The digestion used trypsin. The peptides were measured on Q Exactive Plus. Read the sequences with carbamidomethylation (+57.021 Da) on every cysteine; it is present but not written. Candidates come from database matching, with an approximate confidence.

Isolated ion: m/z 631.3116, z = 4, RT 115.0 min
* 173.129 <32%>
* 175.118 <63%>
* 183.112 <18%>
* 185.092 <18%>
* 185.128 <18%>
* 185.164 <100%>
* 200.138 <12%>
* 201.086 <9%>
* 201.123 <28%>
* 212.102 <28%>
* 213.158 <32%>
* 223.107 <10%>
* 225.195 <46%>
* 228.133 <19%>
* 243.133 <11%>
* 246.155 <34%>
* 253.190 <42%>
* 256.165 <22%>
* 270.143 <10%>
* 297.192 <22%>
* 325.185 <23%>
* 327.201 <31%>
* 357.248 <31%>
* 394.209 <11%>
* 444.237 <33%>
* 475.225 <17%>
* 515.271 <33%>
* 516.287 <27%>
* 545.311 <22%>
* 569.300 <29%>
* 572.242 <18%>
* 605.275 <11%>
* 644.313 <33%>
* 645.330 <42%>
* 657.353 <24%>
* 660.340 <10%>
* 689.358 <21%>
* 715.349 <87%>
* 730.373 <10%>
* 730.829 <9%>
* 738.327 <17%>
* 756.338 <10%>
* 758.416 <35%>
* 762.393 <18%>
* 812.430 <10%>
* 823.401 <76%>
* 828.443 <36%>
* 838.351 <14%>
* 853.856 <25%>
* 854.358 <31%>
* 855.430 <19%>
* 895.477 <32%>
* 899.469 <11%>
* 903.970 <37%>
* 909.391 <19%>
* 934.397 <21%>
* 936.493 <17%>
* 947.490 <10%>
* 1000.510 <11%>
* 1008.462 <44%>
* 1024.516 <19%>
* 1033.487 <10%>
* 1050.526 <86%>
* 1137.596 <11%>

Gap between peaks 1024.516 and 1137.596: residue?
The separation is 113.080, consistent with leucine or isoleucine (L/I) at residue mass 113.084.

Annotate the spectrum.
- y1, 175.118
- y4, 516.287
- y5, 645.330
- y6, 758.416
- y7, 895.477
- y8, 1024.516
- y9, 1137.596
- y9 2+, 569.300
- y12 2+, 762.393
- y15 2+, 903.970
- y16 2+, 947.490
- y11-NH3 2+, 689.358
- internal-PGG, 212.102
- internal-GGL, 228.133
- internal-PGGL, 325.185

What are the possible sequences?
GSPGGLCSPSVEEKLEHLENQVR
P(correct): 0.99

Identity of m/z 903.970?
The signal at m/z 903.970 is annotated y15 2+: the last 15 residues (PSVEEKLEHLENQVR), charge 2+.

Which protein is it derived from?
BRI3-binding protein (Bri3bp, Q8BXV2), residues 212 to 234.

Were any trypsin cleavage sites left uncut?
1 left uncut: after K14.

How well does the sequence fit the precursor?
The computed m/z is 631.3131; the error is therefore -2.3 ppm.